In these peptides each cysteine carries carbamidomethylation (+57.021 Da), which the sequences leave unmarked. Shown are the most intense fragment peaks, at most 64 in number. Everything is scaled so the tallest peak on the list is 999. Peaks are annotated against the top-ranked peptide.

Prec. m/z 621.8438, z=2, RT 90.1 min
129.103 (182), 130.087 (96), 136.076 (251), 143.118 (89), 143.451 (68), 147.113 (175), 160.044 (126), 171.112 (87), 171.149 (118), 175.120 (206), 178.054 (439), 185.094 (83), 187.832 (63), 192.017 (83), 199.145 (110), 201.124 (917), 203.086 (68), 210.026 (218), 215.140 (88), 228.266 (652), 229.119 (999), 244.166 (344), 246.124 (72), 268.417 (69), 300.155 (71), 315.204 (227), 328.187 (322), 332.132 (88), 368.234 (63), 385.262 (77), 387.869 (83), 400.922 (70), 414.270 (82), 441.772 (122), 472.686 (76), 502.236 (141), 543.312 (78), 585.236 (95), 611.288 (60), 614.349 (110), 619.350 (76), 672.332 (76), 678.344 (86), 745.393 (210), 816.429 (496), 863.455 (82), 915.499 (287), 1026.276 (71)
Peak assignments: y1 = 147.113; y2 = 244.166; y3 = 315.204; y4 = 414.270; y5 = 543.312; y6 = 614.349; y7 = 745.393; y8 = 816.429; y9 = 915.499; b2 = 229.119; b3 = 328.187; y1-H2O = 129.103; y1-NH3 = 130.087; a2 = 201.124; internal-VA-CO = 143.118; internal-VA = 171.112; internal-VV-CO = 171.149; internal-VV = 199.145; internal-AM = 203.086; internal-AEV = 300.155
Call: DLVVAMAEVAPK (near certain)
Modified residues: none
Calculated monoisotopic mass: 1241.6690 Da
Precursor mass error: +3.3 ppm
Bonds covered: 10 of 11

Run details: Biological source: Temnothorax nylanderi. Haemolymph in ammonium bicarbonate, reduced (DTT), alkylated (iodoacetamide), LysC/trypsin digested, C18 StageTip; nanoLC 50 cm C18, 90 min gradient, Orbitrap Exploris 480 Top20 DDA with HCD. Enzymatic digestion was performed using trypsin. Acquired with HCD fragmentation.